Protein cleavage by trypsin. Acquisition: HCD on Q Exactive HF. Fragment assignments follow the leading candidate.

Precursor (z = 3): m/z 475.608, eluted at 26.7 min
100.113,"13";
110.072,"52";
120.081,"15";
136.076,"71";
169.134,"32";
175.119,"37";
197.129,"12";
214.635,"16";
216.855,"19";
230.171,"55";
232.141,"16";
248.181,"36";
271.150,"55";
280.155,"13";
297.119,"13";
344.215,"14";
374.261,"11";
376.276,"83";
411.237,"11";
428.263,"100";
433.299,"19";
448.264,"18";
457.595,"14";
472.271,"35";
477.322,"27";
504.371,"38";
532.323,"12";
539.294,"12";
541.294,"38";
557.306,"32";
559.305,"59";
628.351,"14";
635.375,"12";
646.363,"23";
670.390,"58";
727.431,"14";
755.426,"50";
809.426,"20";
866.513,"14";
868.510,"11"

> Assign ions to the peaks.
175.119,y1 +R
232.141,y2 +G
428.263,y4 +PV
214.635,y4^2
557.306,y5 +E
670.390,y6 +L
866.513,y8 +PV
344.215,b1 +[+229.1629]-N
472.271,b2 +Q
559.305,b3 +S
755.426,b5 +PV
868.510,b6 +L
411.237,y4-17
539.294,y5-18
727.431,a5
169.134,PV-28 internal
197.129,PV internal
635.375,PVLEPV internal
230.171,tag ion

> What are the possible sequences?
[+229.1629]-NQSPVLEPVGR (99%)

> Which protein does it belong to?
Ribosomal protein S6 kinase (Rps6ka3, A0A8I6AR08), residues 725 to 735.

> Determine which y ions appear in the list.
y1, y2, y4, y5, y6 and y8.

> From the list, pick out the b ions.
b1, b2, b3, b5 and b6.